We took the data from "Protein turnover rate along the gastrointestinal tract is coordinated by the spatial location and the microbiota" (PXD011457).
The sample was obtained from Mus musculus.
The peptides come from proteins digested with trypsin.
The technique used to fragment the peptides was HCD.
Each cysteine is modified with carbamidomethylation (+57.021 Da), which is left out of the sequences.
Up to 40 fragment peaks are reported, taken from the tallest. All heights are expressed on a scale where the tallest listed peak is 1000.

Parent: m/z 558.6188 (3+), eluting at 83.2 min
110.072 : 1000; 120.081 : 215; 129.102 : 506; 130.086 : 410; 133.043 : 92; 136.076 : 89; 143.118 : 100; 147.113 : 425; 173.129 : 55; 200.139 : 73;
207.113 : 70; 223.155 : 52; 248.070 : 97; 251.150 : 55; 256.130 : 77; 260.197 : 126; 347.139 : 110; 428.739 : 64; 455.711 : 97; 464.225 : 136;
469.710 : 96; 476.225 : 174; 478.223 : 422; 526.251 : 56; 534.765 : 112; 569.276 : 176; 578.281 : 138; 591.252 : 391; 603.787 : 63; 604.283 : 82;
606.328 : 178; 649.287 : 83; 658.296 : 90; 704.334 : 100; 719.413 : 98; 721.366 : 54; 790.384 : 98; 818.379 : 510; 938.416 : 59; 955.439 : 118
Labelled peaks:
147.113	y1
260.197	y2
606.328	y5
719.413	y6
428.739	y7(2+)
476.225	b4
591.252	b5
704.334	b6
818.379	b7
955.439	b8
478.223	b8(2+)
534.765	b9(2+)
578.281	b10(2+)
658.296	b11(2+)
129.102	y1-18
130.086	y1-17
938.416	b8-17
469.710	b8-17(2+)
526.251	b9-17(2+)
569.276	b10-18(2+)
649.287	b11-18(2+)
790.384	a7
223.155	internal HI-28
248.070	internal SC
251.150	internal HI
347.139	internal SCV
110.072	imm H
120.081	imm F
133.043	imm C(cam)
Assignment: RFGDDLNHISCVIK
Confidence: confident
Modifications: only the fixed ones; Matched intensity: 87%; Backbone bonds with an ion: 10 of 13; Protein match: BPTF-associated chromatin complex component 1 (Bacc1, Q9DCT6); Protein's organism: Mus musculus; Order not shown by the fragments: R1-D4